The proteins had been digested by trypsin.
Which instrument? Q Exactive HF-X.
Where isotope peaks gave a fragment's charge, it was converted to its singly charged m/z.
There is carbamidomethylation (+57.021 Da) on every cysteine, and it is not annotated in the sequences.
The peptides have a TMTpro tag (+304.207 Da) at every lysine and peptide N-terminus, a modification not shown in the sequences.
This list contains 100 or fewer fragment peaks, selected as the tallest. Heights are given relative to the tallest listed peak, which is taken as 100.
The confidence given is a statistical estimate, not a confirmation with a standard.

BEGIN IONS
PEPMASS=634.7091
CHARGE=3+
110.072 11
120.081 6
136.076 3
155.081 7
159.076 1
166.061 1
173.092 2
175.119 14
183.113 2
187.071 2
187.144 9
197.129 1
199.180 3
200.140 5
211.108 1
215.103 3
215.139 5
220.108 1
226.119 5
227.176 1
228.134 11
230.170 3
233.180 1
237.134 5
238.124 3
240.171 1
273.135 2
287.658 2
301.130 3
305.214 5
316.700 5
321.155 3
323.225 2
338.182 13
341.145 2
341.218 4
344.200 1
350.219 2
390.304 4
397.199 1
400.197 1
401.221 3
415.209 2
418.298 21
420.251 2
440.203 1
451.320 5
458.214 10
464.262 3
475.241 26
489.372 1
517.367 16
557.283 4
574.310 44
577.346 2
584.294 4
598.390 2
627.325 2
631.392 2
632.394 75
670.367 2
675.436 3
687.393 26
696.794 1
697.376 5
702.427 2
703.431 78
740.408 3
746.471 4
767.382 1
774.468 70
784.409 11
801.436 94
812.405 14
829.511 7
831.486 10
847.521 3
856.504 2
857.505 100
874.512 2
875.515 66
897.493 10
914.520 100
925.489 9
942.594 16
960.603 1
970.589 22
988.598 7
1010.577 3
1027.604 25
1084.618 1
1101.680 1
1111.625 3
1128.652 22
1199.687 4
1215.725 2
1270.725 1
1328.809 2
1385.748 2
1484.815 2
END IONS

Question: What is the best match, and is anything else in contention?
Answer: LVDAATILNIVHYR
Confidence in the match: 99%

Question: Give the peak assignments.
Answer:
857.505: b6-H2O
914.520: y7
801.436: y6
703.431: b4
632.394: b3
774.468: b5
875.515: b6
574.310: y4
687.393: y5
475.241: y3
1027.604: y8
970.589: b7-H2O
1128.652: y9
418.298: b1
517.367: b2
175.119: y1
338.182: y2
228.134: int. LN
110.072: imm H
784.409: y6-NH3
458.214: y3-NH3
897.493: y7-NH3
187.144: int. TI-CO
988.598: b7
155.081: int. AT-H2O
237.134: int. VH
305.214: tag ion
200.140: int. LN-CO
215.139: int. TI
341.218: int. ILN
390.304: a1
746.471: a5
557.283: y4-NH3
1199.687: y10
238.124: y3++
215.103: int. VD
321.155: y2-NH3
1111.625: y9-NH3
199.180: int. IL-CO
1010.577: y8-NH3
675.436: a4
136.076: imm Y
464.262: int. NIVH
301.130: int. HY
401.221: y6++
847.521: a6
350.219: int. IVH
1328.809: b10
1484.815: y13
173.092: int. AT
670.367: y5-NH3
1215.725: b9
1385.748: y12
187.071: int. DA
287.658: y4++
273.135: int. HY-CO
344.200: y5++
227.176: int. IL
1270.725: y11
159.076: int. DA-CO
1101.680: b8
489.372: a2
197.129: int. TI-H2O
400.197: int. VHY
960.603: a7

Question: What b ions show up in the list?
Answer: b1, b2, b3, b4, b5, b6, b7, b8, b9 and b10.

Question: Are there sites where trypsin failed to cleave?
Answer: No, none.